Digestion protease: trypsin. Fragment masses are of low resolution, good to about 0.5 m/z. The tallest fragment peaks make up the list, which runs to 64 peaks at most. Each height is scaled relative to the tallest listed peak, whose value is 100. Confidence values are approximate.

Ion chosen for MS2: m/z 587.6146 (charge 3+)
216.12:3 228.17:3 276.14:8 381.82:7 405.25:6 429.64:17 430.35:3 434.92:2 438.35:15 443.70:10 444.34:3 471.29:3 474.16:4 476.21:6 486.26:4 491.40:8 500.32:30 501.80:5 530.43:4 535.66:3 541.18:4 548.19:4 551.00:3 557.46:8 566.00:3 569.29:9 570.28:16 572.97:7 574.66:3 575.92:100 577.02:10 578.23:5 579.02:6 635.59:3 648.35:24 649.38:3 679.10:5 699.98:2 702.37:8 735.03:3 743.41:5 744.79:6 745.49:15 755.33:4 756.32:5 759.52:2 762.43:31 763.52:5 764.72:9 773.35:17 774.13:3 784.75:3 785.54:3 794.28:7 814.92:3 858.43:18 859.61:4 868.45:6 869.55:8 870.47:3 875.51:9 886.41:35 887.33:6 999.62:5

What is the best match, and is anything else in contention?
NTEEVEAILNGDAETR
P(correct): 0.99

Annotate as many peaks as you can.
  276.14 y2+
  405.25 y3+
  476.21 y4+
  648.35 y6+
  762.43 y7+
  875.51 y8+
  438.35 y8++
  530.43 y10++
  216.12 b2+
  474.16 b4+
  702.37 b6+
  773.35 b7+
  886.41 b8+
  443.70 b8++
  999.62 b9+
  500.32 b9++
  557.46 b10++
  743.41 b14++
  755.33 b7-H2O+
  756.32 b7-NH3+
  868.45 b8-H2O+
  491.40 b9-H2O++
  858.43 y8-NH3+ or a8+
  649.38 y6+ M+1
  763.52 y7+ M+1
  887.33 b8+ M+1

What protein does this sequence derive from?
Short transient receptor potential channel 6 (Trpc6, Q61143, Mus musculus), residues 337 to 352; number of other genes with the same peptide: 2.

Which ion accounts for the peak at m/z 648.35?
What appears at m/z 648.35 is y6+, namely the last 6 residues (GDAETR), charge 1+.

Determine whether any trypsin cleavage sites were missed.
No.